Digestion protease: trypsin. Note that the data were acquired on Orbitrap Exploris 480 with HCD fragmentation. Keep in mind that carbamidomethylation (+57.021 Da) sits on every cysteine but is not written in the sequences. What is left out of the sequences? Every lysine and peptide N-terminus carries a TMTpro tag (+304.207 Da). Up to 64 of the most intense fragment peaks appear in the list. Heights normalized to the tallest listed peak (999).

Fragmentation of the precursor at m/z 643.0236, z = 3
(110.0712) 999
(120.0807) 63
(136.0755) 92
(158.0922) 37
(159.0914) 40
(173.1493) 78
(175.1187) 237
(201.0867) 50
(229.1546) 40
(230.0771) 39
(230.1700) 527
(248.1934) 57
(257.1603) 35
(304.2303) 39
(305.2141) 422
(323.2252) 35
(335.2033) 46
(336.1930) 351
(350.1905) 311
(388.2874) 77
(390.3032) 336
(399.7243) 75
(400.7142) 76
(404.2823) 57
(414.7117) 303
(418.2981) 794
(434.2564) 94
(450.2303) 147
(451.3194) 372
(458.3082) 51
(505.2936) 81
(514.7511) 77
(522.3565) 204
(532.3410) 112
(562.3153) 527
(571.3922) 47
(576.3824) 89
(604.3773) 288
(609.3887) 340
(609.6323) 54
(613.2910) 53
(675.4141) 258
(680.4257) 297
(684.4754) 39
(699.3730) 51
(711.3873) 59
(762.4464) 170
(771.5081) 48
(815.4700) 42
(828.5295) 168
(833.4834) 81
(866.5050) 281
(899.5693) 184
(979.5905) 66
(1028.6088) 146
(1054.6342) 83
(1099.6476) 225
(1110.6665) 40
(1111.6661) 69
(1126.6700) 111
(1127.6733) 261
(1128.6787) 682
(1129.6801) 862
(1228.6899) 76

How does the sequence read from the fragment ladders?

The precursor is at m/z 643.0236, its charge is 3+, and its neutral mass is 1926.049 Da.

Series: y; read from: C-terminus; start: water plus a proton (19.018):
y1 175.1187: +156.1009 = R
y 458.3082: +283.1895 = a gap (residues unknown)
y 571.3922: +113.0840 = L/I
y 684.4754: +113.0832 = L/I
y 771.5081: +87.0327 = S
y 828.5295: +57.0214 = G
y 899.5693: +71.0398 = A
y 1028.6088: +129.0395 = E
y 1099.6476: +71.0388 = A
y 1228.6899: +129.0423 = E
From: last y ion; to: whole peptide (MH+); difference: 698.37 = a gap (residues unknown)

b series, reading in from the N-terminus, initial value a proton (1.007):
b1 434.2564: +433.2491 = E with the terminal +304.21
b2 505.2936: +71.0372 = A
b3 562.3153: +57.0217 = G
b4 699.3730: +137.0577 = H

These steps get as far as EAGHEAEAGSLL(283.1895 Da)R, leaving the gaps open. Mass does not tell L from I, so L stands for either.

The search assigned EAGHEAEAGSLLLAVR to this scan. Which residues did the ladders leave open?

LAV weighs 283.190, for the gap of 283.1895.
Total: 1926.050 Da calculated, 1926.049 Da from the precursor.

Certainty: near certain
Peak annotations: 175.1187 (y1) | 458.3082 (y4) | 571.3922 (y5) | 684.4754 (y6) | 771.5081 (y7) | 828.5295 (y8) | 899.5693 (y9) | 1028.6088 (y10) | 1099.6476 (y11) | 1228.6899 (y12) | 434.2564 (b1) | 505.2936 (b2) | 562.3153 (b3) | 699.3730 (b4) | 350.1905 (b4 2+) | 414.7117 (b5 2+) | 450.2303 (b6 2+) | 514.7511 (b7 2+) | 158.0922 (y1-NH3) | 257.1603 (y2-NH3) | 613.2910 (b10-H2O 2+) | 110.0712 (immonium H) | 305.2141 (tag ion)